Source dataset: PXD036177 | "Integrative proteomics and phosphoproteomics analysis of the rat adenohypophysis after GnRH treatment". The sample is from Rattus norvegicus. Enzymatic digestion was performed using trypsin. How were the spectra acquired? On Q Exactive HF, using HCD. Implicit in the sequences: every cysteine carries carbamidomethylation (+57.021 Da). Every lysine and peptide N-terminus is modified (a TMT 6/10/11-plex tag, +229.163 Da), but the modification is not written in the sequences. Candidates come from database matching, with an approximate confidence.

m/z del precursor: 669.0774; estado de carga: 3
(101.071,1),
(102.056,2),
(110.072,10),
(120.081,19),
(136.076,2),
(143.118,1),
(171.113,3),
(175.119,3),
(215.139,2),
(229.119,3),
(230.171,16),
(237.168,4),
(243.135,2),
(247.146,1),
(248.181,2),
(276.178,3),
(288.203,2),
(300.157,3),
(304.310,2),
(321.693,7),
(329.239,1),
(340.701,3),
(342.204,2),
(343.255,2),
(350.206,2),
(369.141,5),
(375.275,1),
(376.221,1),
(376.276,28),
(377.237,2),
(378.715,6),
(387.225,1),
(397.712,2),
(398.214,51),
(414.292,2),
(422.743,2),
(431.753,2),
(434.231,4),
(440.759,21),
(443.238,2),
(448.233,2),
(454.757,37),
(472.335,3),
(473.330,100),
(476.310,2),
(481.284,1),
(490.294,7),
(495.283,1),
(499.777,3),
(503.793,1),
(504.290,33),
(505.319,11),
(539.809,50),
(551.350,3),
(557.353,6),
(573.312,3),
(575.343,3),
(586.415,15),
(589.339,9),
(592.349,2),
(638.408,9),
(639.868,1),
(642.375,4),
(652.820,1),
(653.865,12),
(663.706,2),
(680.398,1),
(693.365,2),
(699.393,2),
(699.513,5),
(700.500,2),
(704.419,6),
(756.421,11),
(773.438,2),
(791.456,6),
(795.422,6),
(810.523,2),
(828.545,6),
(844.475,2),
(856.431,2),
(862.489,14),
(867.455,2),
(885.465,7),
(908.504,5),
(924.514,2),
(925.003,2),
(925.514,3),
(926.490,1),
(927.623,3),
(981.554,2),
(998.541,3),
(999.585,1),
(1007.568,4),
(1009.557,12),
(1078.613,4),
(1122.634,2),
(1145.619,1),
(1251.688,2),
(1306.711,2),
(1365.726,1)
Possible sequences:
1. AIHEDIVAVELLPK - near certain
Mods: only the fixed ones; Calculated monoisotopic mass: 2004.2025 Da; Error: +3.9 ppm; Backbone bonds with an ion: 12 of 13; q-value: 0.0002; Protein: DIS3 homolog, exosome endoribonuclease and 3'-5' exoribonuclease (Dis3, F7EPZ4); Position in protein: 354-367; Precursor neutral mass: 2004.210 Da
Assigned peaks:
473.33 y2
398.21 b5^2
539.81 b8^2
454.76 b6^2
504.29 b7^2
376.28 y1
230.17 intact tag
586.42 y3
653.87 b10^2
110.07 imm H
589.34 b9^2
795.42 b5
828.55 y5
908.50 b6
237.17 y2^2
1007.57 b7
1078.61 b8
229.12 internal DI
171.11 internal VA
300.16 internal AVE
340.70 b4^2
551.35 b3
276.18 b3^2
243.14 internal EL
414.29 b2
102.06 imm E
215.14 internal EL-28
1306.71 b10
342.20 internal VEL
810.52 y5-18
680.40 b4
143.12 internal VA-28
495.28 b7-18^2
Looks chimeric with: FVLDSAFLEGGHEK (3+, m/z 669.71): b2 476.31, y2 505.32, y3 642.38, b4 704.42, y5 756.42, b5 791.46, b6 862.49, y6 885.47, b7 1009.56, y8 1145.62, b9 1251.69, b11 1365.73